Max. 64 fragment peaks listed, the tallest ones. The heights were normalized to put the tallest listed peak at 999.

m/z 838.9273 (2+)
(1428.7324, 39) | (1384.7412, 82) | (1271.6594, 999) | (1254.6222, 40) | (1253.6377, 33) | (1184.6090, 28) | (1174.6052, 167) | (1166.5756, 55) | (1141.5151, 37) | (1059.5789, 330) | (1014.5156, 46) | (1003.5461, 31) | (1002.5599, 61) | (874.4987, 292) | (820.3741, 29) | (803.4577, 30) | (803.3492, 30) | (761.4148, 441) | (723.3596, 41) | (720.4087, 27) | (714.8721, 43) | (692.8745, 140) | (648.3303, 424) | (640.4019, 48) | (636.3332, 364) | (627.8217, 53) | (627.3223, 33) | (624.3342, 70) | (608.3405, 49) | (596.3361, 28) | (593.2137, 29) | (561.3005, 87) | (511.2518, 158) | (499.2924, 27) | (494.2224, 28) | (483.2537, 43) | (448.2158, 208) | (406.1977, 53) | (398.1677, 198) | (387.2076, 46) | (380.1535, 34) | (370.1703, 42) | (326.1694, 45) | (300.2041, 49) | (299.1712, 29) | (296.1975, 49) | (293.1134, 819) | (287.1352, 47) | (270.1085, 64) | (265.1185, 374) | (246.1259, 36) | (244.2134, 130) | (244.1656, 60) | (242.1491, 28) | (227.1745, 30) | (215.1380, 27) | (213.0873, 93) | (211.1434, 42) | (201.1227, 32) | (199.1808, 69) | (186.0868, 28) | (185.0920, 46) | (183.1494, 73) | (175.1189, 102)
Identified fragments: 175.12 y1 +R, 448.22 y4 +GSE, 561.30 y5 +I, 648.33 y6 +S, 761.41 y7 +I, 874.50 y8 +I, 1002.56 y9 +Q, 1059.58 y10 +G, 1174.61 y11 +D, 1271.66 y12 +P, 636.33 y12^2, 1384.74 y13 +L, 692.87 y13^2, 293.11 b2 +YE, 406.20 b3 +L, 803.35 b7, 287.14 y2-NH3, 1253.64 y12-H2O, 1254.62 y12-NH3, 627.32 y12-H2O^2, 627.82 y12-NH3^2, 265.12 a2, 183.15 int. LP-CO, 185.09 int. PD-CO, 186.09 int. GQ, 199.18 int. II-CO, 201.12 int. IS, 211.14 int. LP, 213.09 int. PD, 227.17 int. II, 242.15 int. QI, 270.11 int. PDG, 299.17 int. GQI, 326.17 int. LPD, 398.17 int. PDGQ, 511.25 int. PDGQI, 624.33 int. PDGQII
Proposed peptide: YELPDGQIISIGSER
Confidence: 0.99
Theoretical neutral mass: 1675.8417 Da; Explained intensity: 85%; Protein: Actin, putative (EHI_163580, C4M3T9); Order taken from the database: Y1-E2, G12-E14

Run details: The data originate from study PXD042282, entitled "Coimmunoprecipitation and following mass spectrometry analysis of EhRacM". Sample source (organism): Entamoeba histolytica HM-1:IMSS. The sample: strain: HM-1:IMSS; material: trophozoites; genotype: HA-EhRacM overexpression; treatment: DSP crosslinking; medium: BIS medium; extract: anti-HA co-immunoprecipitation eluate. Protein digestion was performed with trypsin. Instrument = Orbitrap Fusion Lumos.